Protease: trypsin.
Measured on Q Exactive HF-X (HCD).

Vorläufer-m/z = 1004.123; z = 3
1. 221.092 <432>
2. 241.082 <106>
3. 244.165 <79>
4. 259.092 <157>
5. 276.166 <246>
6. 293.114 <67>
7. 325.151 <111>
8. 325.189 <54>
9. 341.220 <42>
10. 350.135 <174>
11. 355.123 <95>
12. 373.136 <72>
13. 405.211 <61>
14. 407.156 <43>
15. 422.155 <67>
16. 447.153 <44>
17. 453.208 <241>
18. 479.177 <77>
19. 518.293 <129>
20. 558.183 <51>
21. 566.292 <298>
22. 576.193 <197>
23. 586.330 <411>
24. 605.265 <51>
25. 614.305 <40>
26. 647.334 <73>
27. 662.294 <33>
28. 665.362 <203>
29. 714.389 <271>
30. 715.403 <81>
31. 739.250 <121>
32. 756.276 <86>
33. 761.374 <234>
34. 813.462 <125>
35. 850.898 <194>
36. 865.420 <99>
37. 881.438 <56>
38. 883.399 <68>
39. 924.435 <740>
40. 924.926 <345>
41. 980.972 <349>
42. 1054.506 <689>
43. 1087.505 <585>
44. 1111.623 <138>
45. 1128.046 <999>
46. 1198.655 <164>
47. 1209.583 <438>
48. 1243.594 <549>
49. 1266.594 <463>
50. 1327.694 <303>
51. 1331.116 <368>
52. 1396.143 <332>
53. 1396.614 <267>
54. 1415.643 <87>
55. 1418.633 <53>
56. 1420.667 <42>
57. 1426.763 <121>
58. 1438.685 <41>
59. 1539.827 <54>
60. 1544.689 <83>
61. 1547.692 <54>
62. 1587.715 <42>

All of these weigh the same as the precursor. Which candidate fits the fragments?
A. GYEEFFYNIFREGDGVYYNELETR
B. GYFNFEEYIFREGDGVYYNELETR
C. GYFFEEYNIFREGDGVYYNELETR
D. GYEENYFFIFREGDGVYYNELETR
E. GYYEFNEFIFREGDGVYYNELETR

Candidate D: GYEENYFFIFREGDGVYYNELETR.

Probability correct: 99%
Fragment matches: 276.166 [y2 +TR]; 405.211 [y3 +E]; 518.293 [y4 +L]; 647.334 [y5 +E]; 761.374 [y6 +N]; 924.435 [y7 +Y]; 1087.505 [y8 +Y]; 1243.594 [y10 +GV]; 1415.643 [y12 +GD]; 1544.689 [y13 +E]; 850.898 [y14++ +R]; 980.972 [y16++ +IF]; 1054.506 [y17++ +F]; 1128.046 [y18++ +F]; 1209.583 [y19++ +Y]; 1266.594 [y20++ +N]; 1331.116 [y21++ +E]; 221.092 [b2 +GY]; 350.135 [b3 +E]; 479.177 [b4 +E]; 756.276 [b6 +NY]; 1418.633 [b23++]; 576.193 [b5-NH3]; 739.250 [b6-NH3]; 241.082 [EE-H2O internal]; 259.092 [EE internal]; 293.114 [YE internal]; 355.123 [EEN-H2O internal]; 373.136 [EEN internal]; 407.156 [ENY internal]; 422.155 [YEE internal]